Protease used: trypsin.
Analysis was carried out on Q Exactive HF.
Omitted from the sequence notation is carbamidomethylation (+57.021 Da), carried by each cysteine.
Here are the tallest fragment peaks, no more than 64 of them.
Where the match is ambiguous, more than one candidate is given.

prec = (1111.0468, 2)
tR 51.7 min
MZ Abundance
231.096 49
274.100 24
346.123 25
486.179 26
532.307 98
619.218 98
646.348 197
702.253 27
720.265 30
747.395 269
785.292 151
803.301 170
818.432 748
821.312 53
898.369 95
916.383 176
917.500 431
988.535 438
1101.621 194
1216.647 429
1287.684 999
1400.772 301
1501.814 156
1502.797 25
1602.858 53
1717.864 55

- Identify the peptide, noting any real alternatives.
  SGETEDTTIADLAVATNSGQIK (firm, 99%)

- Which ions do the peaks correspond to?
  231.096 → ET internal
274.100 → b3
346.123 → TED internal
486.179 → b5-H2O
532.307 → y5
619.218 → b6
646.348 → y6
702.253 → b7-H2O
720.265 → b7
747.395 → y7
803.301 → b8-H2O
818.432 → y8
821.312 → b8
916.383 → b9-H2O
917.500 → y9
988.535 → y10
1101.621 → y11
1216.647 → y12
1287.684 → y13
1400.772 → y14
1501.814 → y15
1602.858 → y16

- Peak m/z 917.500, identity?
  What appears at m/z 917.500 is y9, namely the last 9 residues (VATNSGQIK), charge 1+.

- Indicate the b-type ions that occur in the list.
  b3, b6, b7 and b8.

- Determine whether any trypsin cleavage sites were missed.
  Missed cleavages: none.